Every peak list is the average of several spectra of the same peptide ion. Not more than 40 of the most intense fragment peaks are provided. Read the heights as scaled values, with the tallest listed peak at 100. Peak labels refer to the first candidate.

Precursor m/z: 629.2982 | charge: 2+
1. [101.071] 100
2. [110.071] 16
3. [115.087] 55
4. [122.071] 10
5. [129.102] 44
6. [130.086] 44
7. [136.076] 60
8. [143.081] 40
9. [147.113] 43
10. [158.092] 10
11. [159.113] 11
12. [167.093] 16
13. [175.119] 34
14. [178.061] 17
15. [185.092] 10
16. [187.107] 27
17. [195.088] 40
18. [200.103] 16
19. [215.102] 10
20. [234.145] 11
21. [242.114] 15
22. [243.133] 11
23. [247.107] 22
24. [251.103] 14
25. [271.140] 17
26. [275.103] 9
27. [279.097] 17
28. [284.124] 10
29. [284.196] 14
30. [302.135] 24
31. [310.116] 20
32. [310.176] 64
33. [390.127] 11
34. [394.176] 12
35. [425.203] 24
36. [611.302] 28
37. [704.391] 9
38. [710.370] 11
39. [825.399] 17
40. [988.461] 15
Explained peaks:
ion	m/z
y1-NH3	130.086
y1-H2O	129.102
y1	147.113
b2	195.088
b3	310.116
a2	167.093
imm(H)	110.071
y3	394.176
y2	234.145
Candidates:
1. GHDLNLDVC(cam)SK: firm, 99%
Modified residues: carbamidomethylation on C9 | Theoretical neutral mass: 1256.5819 Da | Explained intensity: 25% | Bonds covered: 5 of 10 | Order not shown by the fragments: G1-H2, L4-V8

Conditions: Organism: Escherichia coli. Fragmentation was done with HCD.